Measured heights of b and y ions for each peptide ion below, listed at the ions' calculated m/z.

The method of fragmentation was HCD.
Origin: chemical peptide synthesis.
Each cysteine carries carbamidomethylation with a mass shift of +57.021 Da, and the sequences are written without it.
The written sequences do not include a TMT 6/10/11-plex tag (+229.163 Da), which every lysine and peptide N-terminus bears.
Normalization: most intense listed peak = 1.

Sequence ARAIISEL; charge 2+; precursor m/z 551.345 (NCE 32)
132.102 = 0.12 <y1>
321.218 = 0.10 <b4(2+)>
348.177 = 0.08 <y3>
377.760 = 0.18 <b5(2+)>
421.276 = 0.24 <b6(2+)>
457.308 = 0.03 <b2>
485.798 = 1.00 <b7(2+)>
528.346 = 0.07 <b3>
641.430 = 0.05 <b4>
754.514 = 0.12 <b5>
841.546 = 0.08 <b6>
970.588 = 0.13 <b7>

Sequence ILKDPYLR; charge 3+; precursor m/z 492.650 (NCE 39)
175.119 = 0.24 <y1>
288.203 = 0.02 <y2>
343.254 = 0.07 <b1>
407.302 = 0.05 <b3(2+)>
456.338 = 0.04 <b2>
464.815 = 1.00 <b4(2+)>
513.342 = 0.07 <b5(2+)>
548.319 = 0.72 <y4>
567.348 = 0.04 <y7(2+)>
594.873 = 0.13 <b6(2+)>
651.415 = 0.04 <b7(2+)>

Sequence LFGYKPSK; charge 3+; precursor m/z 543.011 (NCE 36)
343.254 = 0.44 <b1>
376.276 = 0.15 <y1>
459.313 = 0.14 <y4(2+)>
463.308 = 0.04 <y2>
490.323 = 0.15 <b2>
534.336 = 0.56 <b5(2+)>
540.845 = 0.08 <y5(2+)>
547.344 = 0.10 <b3>
560.361 = 0.88 <y3>
569.355 = 0.35 <y6(2+)>
642.889 = 1.00 <y7(2+)>
710.407 = 0.11 <b4>
917.618 = 0.03 <y4>
1067.665 = 0.03 <b5>